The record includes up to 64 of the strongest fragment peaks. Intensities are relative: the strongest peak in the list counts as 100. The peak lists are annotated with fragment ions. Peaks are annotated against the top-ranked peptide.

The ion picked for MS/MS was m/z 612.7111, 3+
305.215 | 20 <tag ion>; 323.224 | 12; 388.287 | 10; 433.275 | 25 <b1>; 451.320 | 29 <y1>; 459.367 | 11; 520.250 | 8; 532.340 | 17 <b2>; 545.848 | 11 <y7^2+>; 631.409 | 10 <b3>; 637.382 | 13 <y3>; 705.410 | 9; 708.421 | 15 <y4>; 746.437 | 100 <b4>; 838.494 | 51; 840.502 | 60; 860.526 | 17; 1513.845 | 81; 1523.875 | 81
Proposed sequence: (+304.21)-QVVDLIRAGEK(+304.21)
Probability: 99%
Modified residues: a TMTpro tag on the N-terminus and a TMTpro tag on K11
Formula: C69[13C]14H144N18[15N]4O23
Mass error: -0.6 ppm
Intensity explained: 41%
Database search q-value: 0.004
Source protein: Sorting nexin-27 (SNX27, Q96L92)
Residues: 116-126
Organism: Homo sapiens
Measured neutral mass: 1835.111 Da
Residues the ladder does not order: L5-R7, G9-E10

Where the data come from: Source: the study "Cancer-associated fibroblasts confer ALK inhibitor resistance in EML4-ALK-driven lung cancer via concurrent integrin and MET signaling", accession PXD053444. The biological source of the sample is Homo sapiens. Experimental condition: run type: fraction series; extract: whole proteome (no phospho-enrichment); tmt channels: vehicle (DMSO) or ALK inhibitor (AL1), monoculture or coculture with fibroblasts, 4 replicates each; fraction: 20. Peptides were produced with trypsin as the protease. MS used: Q Exactive.